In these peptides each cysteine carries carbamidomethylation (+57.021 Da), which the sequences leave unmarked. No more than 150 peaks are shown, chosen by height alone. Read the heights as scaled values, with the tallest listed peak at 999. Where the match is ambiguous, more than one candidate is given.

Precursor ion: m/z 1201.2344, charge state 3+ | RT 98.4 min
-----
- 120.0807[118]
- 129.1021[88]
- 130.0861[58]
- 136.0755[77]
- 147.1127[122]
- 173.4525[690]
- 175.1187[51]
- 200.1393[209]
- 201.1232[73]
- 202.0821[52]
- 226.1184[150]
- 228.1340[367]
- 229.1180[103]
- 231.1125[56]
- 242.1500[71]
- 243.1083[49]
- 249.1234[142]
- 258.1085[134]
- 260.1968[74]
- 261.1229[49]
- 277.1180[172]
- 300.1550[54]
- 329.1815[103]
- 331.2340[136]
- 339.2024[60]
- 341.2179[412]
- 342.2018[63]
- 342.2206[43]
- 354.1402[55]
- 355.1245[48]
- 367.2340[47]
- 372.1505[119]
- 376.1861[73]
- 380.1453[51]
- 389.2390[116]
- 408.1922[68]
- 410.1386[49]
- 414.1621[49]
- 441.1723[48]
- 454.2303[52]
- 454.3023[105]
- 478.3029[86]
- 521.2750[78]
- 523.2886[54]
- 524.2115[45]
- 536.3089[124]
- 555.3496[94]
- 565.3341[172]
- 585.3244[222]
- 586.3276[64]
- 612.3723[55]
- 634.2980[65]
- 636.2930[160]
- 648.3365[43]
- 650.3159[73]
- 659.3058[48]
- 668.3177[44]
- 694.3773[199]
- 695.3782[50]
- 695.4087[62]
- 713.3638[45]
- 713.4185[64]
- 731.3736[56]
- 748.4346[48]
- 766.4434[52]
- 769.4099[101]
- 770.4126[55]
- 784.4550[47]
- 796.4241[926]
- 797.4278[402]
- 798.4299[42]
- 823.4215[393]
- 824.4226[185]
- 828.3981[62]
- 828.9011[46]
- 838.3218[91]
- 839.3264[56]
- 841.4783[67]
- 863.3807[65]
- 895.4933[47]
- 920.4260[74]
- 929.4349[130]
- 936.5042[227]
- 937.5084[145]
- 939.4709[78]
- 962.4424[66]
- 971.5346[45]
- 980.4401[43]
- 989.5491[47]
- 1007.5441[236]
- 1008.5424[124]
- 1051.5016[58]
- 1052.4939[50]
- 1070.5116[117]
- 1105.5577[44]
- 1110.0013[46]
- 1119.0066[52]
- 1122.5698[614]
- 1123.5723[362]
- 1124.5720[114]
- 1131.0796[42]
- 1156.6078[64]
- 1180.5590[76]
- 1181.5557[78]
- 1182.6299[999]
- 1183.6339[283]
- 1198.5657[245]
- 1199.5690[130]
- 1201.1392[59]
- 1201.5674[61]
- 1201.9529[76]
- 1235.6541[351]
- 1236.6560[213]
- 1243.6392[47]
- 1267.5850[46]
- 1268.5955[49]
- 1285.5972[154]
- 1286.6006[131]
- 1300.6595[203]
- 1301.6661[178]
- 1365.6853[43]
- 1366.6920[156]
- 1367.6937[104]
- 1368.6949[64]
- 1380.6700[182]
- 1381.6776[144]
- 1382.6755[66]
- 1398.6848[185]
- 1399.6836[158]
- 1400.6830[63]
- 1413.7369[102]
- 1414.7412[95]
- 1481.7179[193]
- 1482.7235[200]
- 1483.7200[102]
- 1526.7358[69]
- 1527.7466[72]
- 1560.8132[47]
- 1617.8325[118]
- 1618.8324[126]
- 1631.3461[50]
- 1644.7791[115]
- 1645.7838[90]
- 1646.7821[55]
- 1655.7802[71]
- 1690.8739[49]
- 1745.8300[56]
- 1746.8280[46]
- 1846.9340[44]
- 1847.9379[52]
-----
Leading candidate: EFVQNIAHMQSIQENSTYDMIDAIEESFAIK - very high, 98%
Chemical formula: C157H241N39O54S2
Precursor error: +1.7 ppm
Taxon: Sulfurospirillum multivorans
Precursor neutral mass: 3600.681 Da
Residues whose order the peaks leave open: E1-F2, Q4-I6, A7-H8, N15-S16
Labelled peaks: immonium F at 120.0807, y1-H2O at 129.1021, y1-NH3 at 130.0861, immonium Y at 136.0755, y1 at 147.1127, a2 at 249.1234, y2 at 260.1968, b2 at 277.1180, int(IDA) at 300.1550, int(QSI) at 329.1815, y3 at 331.2340, int(QEN-H2O) at 354.1402, int(QEN) at 372.1505, b3 at 376.1861, int(TYD) at 380.1453, int(YDM) at 410.1386, y4 at 478.3029, y5 at 565.3341, b11-H2O²⁺ at 634.2980, y6 at 694.3773, y6 isotope at 695.3782, b6-H2O at 713.3638, b6 at 731.3736, y7 at 823.4215, y7 isotope at 824.4226, b14²⁺ at 828.3981, b14²⁺ isotope at 828.9011, b16-NH3²⁺ at 920.4260, y8 at 936.5042, y8 isotope at 937.5084, b8 at 939.4709, y9 at 1007.5441, y9 isotope at 1008.5424, b9 at 1070.5116, y10 at 1122.5698, y10 isotope at 1123.5723, y10 2nd isotope at 1124.5720, b10-H2O at 1180.5590, b10-H2O isotope at 1181.5557, b10 at 1198.5657, b10 isotope at 1199.5690, y11 at 1235.6541, y11 isotope at 1236.6560, b11-H2O at 1267.5850, b11-H2O isotope at 1268.5955, b11 at 1285.5972, b11 isotope at 1286.6006, y12 at 1366.6920, y12 isotope at 1367.6937, y12 2nd isotope at 1368.6949, b12-H2O at 1380.6700, b12-H2O isotope at 1381.6776, b12-H2O 2nd isotope at 1382.6755, b12 at 1398.6848, b12 isotope at 1399.6836, b12 2nd isotope at 1400.6830, y13 at 1481.7179, y13 isotope at 1482.7235, y13 2nd isotope at 1483.7200, b13 at 1526.7358, b13 isotope at 1527.7466, y14 at 1644.7791, y14 isotope at 1645.7838, y14 2nd isotope at 1646.7821, b14 at 1655.7802, y15 at 1745.8300, y15 isotope at 1746.8280

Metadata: Organisms in this study: Sulfurospirillum multivorans and Sulfurospirillum cavolei NBRC 109482. Recorded for this sample: material: cells; extract: crude extract, short SDS gel cleanup. Enzyme: trypsin. Data were collected with HCD fragmentation on Orbitrap Fusion.